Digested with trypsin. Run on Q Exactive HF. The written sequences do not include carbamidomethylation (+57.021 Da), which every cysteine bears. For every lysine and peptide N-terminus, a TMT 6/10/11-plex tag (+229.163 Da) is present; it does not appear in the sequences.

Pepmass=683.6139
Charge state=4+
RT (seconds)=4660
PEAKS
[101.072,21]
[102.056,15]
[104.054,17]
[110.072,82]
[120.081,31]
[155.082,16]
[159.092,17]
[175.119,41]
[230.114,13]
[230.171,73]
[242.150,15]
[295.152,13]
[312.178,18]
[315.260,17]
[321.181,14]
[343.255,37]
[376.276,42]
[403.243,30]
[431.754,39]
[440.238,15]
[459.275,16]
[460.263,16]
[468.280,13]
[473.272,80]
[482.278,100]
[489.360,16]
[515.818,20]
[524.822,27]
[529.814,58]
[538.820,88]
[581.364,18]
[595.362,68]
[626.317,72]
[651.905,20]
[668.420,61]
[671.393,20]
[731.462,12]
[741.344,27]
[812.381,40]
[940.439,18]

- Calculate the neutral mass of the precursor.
  A neutral mass of 2730.426 Da follows from (m/z − 1.00728) × 4.

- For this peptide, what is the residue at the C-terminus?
  Arginine (R).

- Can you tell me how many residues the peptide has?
  22 amino acid residues.

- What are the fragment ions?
  175.12 [y1 +R]; 312.18 [y2 +H]; 440.24 [y3 +Q]; 626.32 [y4 +W]; 741.34 [y5 +D]; 812.38 [y6 +A]; 940.44 [y7 +Q]; 343.26 [b1 +I]; 668.42 [b4 +PLD]; 403.24 [b5²⁺ +H]; 431.75 [b6²⁺ +G]; 482.28 [b7²⁺ +T]; 538.82 [b8²⁺ +L]; 595.36 [b9²⁺ +L]; 651.91 [b10²⁺ +I]; 295.15 [y2-NH3]; 473.27 [b7-H2O²⁺]; 529.81 [b8-H2O²⁺]; 315.26 [a1]; 230.11 [int TQ]; 101.07 [imm. Q]; 102.06 [imm. E]; 104.05 [imm. M]; 110.07 [imm. H]; 159.09 [imm. W]; 230.17 [tag ion]

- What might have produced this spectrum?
  IPLDHGTLLIMEGATQADWQHR - confident, 99%

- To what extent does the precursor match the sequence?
  Against the calculated m/z of 683.6101, the error is +5.5 ppm.

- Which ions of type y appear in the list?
  y1, y2, y3, y4, y5, y6 and y7.

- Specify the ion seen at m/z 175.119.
  Ion: y1. m/z: 175.119. Corresponds to the last residue (R), charge 1+.

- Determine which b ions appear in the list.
  b1, b4, b5, b6, b7, b8, b9 and b10.